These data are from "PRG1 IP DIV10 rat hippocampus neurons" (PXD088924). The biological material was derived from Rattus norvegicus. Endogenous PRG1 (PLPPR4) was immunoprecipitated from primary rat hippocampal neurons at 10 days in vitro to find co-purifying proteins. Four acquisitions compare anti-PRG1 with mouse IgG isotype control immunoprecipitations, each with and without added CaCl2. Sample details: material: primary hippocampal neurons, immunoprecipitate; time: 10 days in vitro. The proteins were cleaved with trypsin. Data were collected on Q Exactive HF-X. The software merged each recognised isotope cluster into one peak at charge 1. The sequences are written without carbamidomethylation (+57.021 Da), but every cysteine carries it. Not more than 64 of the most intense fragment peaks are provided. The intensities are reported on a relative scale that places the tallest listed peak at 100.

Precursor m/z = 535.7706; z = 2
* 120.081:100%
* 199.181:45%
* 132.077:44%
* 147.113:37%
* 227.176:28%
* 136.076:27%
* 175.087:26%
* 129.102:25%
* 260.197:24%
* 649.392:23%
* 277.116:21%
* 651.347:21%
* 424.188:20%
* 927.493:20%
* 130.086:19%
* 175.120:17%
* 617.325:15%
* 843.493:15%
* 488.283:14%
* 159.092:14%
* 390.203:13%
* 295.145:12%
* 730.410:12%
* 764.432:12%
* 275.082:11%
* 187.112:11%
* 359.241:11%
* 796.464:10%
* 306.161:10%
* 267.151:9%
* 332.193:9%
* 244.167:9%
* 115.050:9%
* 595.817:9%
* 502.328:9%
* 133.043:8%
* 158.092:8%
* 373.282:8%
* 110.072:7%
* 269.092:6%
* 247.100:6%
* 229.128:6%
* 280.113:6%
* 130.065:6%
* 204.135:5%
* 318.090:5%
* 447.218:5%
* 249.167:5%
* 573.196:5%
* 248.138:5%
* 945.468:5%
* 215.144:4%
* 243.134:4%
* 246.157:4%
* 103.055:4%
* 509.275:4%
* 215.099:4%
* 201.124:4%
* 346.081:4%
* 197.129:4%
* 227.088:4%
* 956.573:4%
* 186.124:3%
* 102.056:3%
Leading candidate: NCFFEIIK
Probability correct: 0.99
Chemical formula: C50H75N11O13S
Theoretical neutral mass: 1069.5267 Da
Precursor error: -0.0 ppm
Share of listed intensity explained: 36%
Bond coverage: 6 of 7
Source protein: Splicing factor, arginine/serine-rich 14 (Predicted) (Sugp2, A6KA71)
Position in protein: 406-413
Species: Rattus norvegicus
Measured neutral mass: 1069.527 Da
Residues whose order the peaks leave open: N1-C2
Marked peaks:
102.06	E immonium
120.08	F immonium
129.10	y1-H2O
130.09	y1-NH3
133.04	C(cam) immonium
147.11	y1
260.20	y2
275.08	b2
373.28	y3
390.20	FEI internal
424.19	FFE internal
502.33	y4
649.39	y5
796.46	y6